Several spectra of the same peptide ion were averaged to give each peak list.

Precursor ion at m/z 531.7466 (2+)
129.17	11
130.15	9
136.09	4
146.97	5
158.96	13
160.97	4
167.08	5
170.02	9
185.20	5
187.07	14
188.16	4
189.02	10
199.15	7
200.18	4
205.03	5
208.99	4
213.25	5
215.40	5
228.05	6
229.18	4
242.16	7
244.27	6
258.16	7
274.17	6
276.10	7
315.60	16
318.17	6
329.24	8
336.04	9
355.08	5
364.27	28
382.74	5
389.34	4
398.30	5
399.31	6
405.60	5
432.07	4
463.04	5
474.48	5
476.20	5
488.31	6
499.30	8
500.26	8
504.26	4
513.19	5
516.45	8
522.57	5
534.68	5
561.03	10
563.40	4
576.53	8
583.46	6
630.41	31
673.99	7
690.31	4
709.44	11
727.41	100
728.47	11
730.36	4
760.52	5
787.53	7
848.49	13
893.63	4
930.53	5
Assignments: 727.41 (y7), 630.41 (y6), 364.27 (y7(2+)), 315.60 (y6(2+)), 187.07 (b2-H2O), 709.44 (y7-H2O), 728.47 (y7 M+1), 336.04 (b3), 329.24 (y3), 318.17 (b3-H2O), 476.20 (y4), 205.03 (b2)
Sequence: GM(ox)MPPGFPGR (prob. 80%); or GMM(ox)PPGFPGR (prob. 20%)
Protein: Signal recognition particle protein (ffh, P0AGD7)
Protein's organism: Escherichia coli

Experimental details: In terms of species, the sample is from Escherichia coli. Acquired with HCD fragmentation. Fragment m/z values are accurate only to about 0.5.